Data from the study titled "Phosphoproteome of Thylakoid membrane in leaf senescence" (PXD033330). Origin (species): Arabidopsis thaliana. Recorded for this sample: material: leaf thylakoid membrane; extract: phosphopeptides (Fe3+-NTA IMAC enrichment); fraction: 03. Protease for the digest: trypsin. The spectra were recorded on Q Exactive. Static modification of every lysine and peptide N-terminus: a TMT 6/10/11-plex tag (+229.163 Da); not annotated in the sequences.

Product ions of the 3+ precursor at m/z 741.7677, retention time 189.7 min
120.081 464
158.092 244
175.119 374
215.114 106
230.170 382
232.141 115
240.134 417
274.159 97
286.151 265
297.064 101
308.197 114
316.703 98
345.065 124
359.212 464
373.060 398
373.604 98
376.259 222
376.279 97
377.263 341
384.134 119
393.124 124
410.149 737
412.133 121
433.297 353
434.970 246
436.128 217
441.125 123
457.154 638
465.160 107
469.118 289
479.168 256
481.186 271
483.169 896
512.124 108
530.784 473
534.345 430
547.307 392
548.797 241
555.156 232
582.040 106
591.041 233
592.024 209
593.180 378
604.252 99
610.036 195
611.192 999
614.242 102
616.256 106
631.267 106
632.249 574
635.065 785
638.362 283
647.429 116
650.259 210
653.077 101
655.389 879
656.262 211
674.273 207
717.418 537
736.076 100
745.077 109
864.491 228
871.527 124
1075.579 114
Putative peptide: VAM(ox)IGFAASLLGEALTGK, fairly high, 90%
Explained intensity: 18%
Bond coverage: 7 of 17
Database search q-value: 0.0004
Measured neutral mass: 2222.281 Da
Stretches of unproven order: V1-M3, I4-G5, A7-A14
Explained peaks:
mz,ion
120.081,Imm-F
230.170,whole tag
376.279,y1
433.297,y2
534.345,y3
547.307,b3
647.429,y4
717.418,b5
864.491,b6
871.527,b7-CH4SO
1075.579,b9-H2O